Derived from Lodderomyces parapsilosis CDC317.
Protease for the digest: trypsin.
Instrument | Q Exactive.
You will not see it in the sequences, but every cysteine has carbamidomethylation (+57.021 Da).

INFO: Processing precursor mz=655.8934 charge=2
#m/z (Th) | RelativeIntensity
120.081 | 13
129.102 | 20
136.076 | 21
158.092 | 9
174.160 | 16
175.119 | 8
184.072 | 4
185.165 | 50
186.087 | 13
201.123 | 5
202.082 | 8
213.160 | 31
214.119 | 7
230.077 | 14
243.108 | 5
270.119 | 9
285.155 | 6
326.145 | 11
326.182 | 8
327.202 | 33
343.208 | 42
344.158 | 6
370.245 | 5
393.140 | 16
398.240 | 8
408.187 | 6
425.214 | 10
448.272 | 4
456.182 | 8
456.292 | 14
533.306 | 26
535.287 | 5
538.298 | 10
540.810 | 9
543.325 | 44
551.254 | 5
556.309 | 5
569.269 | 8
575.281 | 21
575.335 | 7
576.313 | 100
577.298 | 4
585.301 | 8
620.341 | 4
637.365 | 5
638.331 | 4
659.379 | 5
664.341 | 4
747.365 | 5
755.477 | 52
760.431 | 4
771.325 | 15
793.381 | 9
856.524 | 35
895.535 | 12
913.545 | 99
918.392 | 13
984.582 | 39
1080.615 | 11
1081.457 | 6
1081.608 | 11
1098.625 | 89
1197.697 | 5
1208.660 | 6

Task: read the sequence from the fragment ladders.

Since the precursor at m/z 655.8934 has charge 2+, its neutral mass is 1309.772 Da.

y ladder, read from the C-terminal end, beginning with water plus a proton (19.018):
y1 175.119: +156.101 = R
y3 343.208: +168.089 = a mass that would fit A + P
y4 456.292: +113.084 = L/I
y5 543.325: +87.033 = S
y7 755.477: +212.152 = a mass that would fit L/I + V
y8 856.524: +101.047 = T
y9 913.545: +57.021 = G
y10 984.582: +71.037 = A
y11 1098.625: +114.043 = N
y12 1197.697: +99.072 = V
Remainder from the last y ion to MH+: 113.08 = L/I

b ions, from the N-terminus, starting at a proton (1.007):
b2 213.160: +212.153 = a mass that would fit L/I + V
b3 327.202: +114.042 = N
b4 398.240: +71.038 = A
b6 556.309: +158.069 = a mass that would fit A + S, or G + T

Putting the steps together: LVNAGT(212.152 Da)SL(168.089 Da)R. This is not a full sequence. Any L could be I.

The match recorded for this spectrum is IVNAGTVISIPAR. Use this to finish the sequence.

- VI: calculated 212.152, observed 212.152
- PA: calculated 168.090, observed 168.089
Calculated mass 1309.772 Da; observed 1309.772 Da.

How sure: 0.99
Annotated peaks: y1 (175.119) | y3 (343.208) | y4 (456.292) | y5 (543.325) | y7 (755.477) | y8 (856.524) | y9 (913.545) | y10 (984.582) | y11 (1098.625) | y12 (1197.697) | b2 (213.160) | b3 (327.202) | b4 (398.240) | b6 (556.309) | y1-NH3 (158.092) | y3-NH3 (326.182) | y9-H2O (895.535) | y9-H2O++ (448.272) | y11-H2O (1080.615) | y11-NH3 (1081.608) | y11-H2O++ (540.810) | b6-H2O (538.298) | b7-H2O (637.365) | a2 (185.165) | a4 (370.245) | int NA (186.087) | int TV (201.123) | int VN (214.119) | int NAG (243.108) | int VNA (285.155) | int NAGT (344.158)